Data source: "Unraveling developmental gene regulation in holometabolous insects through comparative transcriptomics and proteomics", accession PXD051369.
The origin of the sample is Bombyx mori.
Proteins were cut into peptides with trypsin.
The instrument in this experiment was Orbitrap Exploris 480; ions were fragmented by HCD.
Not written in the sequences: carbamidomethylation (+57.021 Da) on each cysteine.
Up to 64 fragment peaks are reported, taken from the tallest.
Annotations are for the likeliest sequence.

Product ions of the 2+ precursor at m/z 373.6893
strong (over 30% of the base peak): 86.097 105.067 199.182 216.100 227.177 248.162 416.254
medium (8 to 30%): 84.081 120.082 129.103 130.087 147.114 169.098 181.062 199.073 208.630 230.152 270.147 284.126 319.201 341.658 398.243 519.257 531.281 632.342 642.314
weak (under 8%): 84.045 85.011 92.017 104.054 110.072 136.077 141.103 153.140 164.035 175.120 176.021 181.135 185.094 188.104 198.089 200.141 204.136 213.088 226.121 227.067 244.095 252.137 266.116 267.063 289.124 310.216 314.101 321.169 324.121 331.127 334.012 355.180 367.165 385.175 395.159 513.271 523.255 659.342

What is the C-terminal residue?
Lysine (K)

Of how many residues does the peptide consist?
Residue count: 7.

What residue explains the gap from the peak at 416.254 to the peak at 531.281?
The distance between the peaks is 115.027, which fits the residue mass of aspartate (D), 115.027.

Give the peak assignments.
147.114 [y1 +K], 248.162 [y2 +T], 319.201 [y3 +A], 416.254 [y4 +P], 208.630 [y4^2], 531.281 [y5 +D], 659.342 [y6 +Q], 216.100 [b2 +SQ], 331.127 [b3 +D], 129.103 [y1-H2O], 130.087 [y1-NH3], 230.152 [y2-H2O], 398.243 [y4-H2O], 513.271 [y5-H2O], 642.314 [y6-NH3], 321.169 [y6-H2O^2], 198.089 [b2-H2O], 199.073 [b2-NH3], 314.101 [b3-NH3], 188.104 [a2], 141.103 [internal PA-CO], 169.098 [internal PA], 185.094 [internal DP-CO], 213.088 [internal DP], 244.095 [internal QD], 252.137 [internal PAT-H2O], 270.147 [internal PAT], 284.126 [internal DPA], 385.175 [internal DPAT], 84.045 [immonium Q-NH3], 84.081 [immonium K-NH3]

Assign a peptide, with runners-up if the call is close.
SQDPATK (high, 99%)

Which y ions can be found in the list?
y1, y2, y3, y4, y5 and y6.

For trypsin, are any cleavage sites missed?
It has none.

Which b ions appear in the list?
b2 and b3.